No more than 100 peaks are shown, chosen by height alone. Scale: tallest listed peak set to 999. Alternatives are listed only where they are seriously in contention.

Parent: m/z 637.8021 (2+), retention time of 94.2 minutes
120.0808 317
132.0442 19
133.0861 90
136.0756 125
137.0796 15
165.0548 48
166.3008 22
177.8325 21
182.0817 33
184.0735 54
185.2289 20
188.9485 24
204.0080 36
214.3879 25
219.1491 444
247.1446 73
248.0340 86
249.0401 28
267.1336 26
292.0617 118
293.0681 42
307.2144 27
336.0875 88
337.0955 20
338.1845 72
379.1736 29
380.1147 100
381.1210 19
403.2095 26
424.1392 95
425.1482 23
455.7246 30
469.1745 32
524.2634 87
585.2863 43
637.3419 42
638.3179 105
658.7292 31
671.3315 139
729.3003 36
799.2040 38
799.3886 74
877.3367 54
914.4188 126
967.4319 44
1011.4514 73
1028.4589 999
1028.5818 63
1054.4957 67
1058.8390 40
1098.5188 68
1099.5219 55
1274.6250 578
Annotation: y1 at 182.0817; y2 at 338.1845; y3 at 524.2634; y4 at 671.3315; y5 at 799.3886; y6 at 914.4188; y7 at 1028.4589; b2 at 247.1446; a2 at 219.1491; immonium F at 120.0808; immonium Y at 136.0756; immonium Y isotope at 137.0796
Suggested sequence: FVNDQFWRY - 99%
Theoretical neutral mass: 1273.5880 Da
Intensity explained: 50%
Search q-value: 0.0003
Protein: Neutrophil collagenase (MMP8, P22894)
Precursor neutral mass: 1273.590 Da
Order taken from the database: F1-V2

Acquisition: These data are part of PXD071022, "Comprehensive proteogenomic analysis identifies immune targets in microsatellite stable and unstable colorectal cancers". Source species: Homo sapiens. Sample details: material: primary tumor tissue (colon); clinical group: colorectal adenocarcinoma; extract: HLA class I peptides (W6/32 immunoprecipitation). No enzymatic digestion preceded the measurement of these peptides. These spectra were measured on Orbitrap Ascend.